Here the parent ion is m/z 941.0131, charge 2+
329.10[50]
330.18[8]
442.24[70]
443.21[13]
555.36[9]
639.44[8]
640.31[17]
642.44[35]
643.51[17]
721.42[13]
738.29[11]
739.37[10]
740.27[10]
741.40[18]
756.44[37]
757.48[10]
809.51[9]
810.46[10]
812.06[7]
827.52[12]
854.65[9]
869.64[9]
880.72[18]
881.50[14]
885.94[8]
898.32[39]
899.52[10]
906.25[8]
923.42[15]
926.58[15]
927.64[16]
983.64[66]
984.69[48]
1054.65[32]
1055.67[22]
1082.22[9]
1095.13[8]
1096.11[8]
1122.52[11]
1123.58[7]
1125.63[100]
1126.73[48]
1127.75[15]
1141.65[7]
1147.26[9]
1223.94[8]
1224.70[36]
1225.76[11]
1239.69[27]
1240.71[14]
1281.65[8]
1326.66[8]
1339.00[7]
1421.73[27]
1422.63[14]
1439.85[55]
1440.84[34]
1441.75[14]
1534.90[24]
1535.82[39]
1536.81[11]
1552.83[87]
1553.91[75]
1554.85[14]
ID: GDVGTNLVAAGGQVSILPGR
Confidence: very high
Competing matches: n/a
Elemental formula: C80H137N25O27
Mass error: +0.0 ppm
Backbone bonds with an ion: 11 of 19
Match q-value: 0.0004
Precursor neutral mass: 1880.012 Da
Order not shown by the fragments: G1-G4, T5-L7, L17-R20
Annotation: 329.10: b4 or y3; 442.24: y4; 443.21: y4 isotope; 555.36: y5; 639.44: b7-H2O; 640.31: b7-NH3; 642.44: y6; 643.51: y6 isotope; 738.29: b8-H2O; 741.40: y7; 756.44: b8; 757.48: b8 isotope; 809.51: b9-H2O; 810.46: b9-NH3; 827.52: b9; 869.64: y8; 898.32: b10; 899.52: b10 isotope; 926.58: y9; 983.64: y10; 984.69: y10 isotope; 1054.65: y11; 1055.67: y11 isotope; 1122.52: b13-H2O; 1125.63: y12; 1126.73: y12 isotope; 1224.70: y13; 1225.76: y13 isotope; 1239.69: b14; 1240.71: b14 isotope; 1326.66: b15; 1421.73: b16-H2O; 1422.63: b16-H2O isotope; 1439.85: b16; 1440.84: b16 isotope; 1534.90: y16-H2O or b17-H2O; 1535.82: b17-NH3 or y16-NH3; 1552.83: y16; 1553.91: y16 isotope

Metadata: Sample conditions: run type: fraction series; organism: Methanosaeta and Candidatus Velamenicoccus archaeovorus (enrichment culture); material: cells; medium: methanogenic medium with limonene as carbon source; fraction: gel slice 01. enzyme=trypsin. Fragmentation was carried out by CID, with LTQ Orbitrap Velos as the instrument. Fragment tolerance: 0.5 m/z.